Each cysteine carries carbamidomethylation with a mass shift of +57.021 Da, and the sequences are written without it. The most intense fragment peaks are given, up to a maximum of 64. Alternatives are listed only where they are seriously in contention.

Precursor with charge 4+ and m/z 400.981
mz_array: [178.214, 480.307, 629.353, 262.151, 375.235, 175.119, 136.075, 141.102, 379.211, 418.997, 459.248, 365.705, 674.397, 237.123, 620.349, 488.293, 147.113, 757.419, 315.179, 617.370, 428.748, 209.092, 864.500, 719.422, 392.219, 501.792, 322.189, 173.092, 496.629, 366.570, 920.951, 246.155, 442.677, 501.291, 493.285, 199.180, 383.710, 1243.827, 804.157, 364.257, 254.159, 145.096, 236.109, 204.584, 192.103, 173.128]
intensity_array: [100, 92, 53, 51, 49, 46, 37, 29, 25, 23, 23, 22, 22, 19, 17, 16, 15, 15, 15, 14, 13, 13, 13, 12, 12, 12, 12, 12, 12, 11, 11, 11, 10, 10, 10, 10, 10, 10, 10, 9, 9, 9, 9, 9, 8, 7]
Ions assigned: 175.119 is y1 +R | 262.151 is y2 +S | 375.235 is y3 +L | 617.370 is y4 +K(gg) | 757.419 is b7 | 379.211 is b7++ | 428.748 is b8++ +V | 620.349 is int PRPPAT
Call: HPRPPATVQK(gg)LSR
Reliability: 99%
Next best: none
Modifications: a diglycine remnant of ubiquitin on K10 | Elemental formula: C69H117N25O19 | Calculated monoisotopic mass: 1599.8958 Da | Intensity explained: 24% | Bonds covered: 6 of 12 | Organism: Homo sapiens | Measured neutral mass: 1599.895 Da

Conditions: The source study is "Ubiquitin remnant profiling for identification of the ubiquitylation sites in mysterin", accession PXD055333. The origin of the sample is Homo sapiens. The sample: strain: HEK293T; material: cells; genotype: mysterin RING finger mutant (H4014N) overexpression; extract: K-ε-GG ubiquitin remnant peptide enrichment. Digestion enzyme: trypsin. For these measurements the instrument was Orbitrap Fusion Lumos and fragmentation was done by HCD.